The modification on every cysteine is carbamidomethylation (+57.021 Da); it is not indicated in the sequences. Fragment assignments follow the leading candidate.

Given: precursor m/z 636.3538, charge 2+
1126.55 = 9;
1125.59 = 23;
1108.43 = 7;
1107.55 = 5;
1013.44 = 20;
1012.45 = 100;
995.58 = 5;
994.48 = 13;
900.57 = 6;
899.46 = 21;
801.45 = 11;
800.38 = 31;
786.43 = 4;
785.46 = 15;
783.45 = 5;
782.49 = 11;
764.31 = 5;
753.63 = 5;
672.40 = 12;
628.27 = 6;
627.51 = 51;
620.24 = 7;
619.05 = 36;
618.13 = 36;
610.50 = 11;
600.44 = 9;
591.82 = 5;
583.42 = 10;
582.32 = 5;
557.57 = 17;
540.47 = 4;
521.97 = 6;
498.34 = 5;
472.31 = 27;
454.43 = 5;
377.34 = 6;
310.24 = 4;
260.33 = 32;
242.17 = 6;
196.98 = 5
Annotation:
y4: 472.31
y5: 600.44
y7: 785.46
y8: 899.46
y10++: 557.57
b7: 672.40
b8: 800.38
b11: 1125.59
y4-H2O: 454.43
y5-H2O: 582.32
y5-NH3: 583.42
b8-H2O: 782.49
b11-H2O: 1107.55
b11-NH3: 1108.43
y2 or b3: 260.33
b10-H2O or y9-H2O: 994.48
y9 or b10: 1012.45
p-H2O++: 627.51
y7 M+1: 786.43
b8 M+1: 801.45
y8 M+1: 900.57
b11 M+1: 1126.55
Best candidate: GTTLNGKQPDIK
Match confidence: 99%
Competing matches: none
Elemental formula: C54H94N16O19; Precursor mass error: +3.9 ppm; Bonds covered: 6 of 11; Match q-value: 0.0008; Species: Trypanosoma brucei; Order not shown by the fragments: G1-T2, T3-L4, G6-K7, P9-I11

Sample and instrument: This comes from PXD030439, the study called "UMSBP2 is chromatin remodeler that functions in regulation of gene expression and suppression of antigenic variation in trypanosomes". The biological material was derived from Trypanosoma brucei. Proteolytic enzyme: trypsin. The measurements used LTQ Orbitrap as the mass spectrometer and CID for fragmentation. Fragment masses are of low resolution, good to about 0.5 m/z.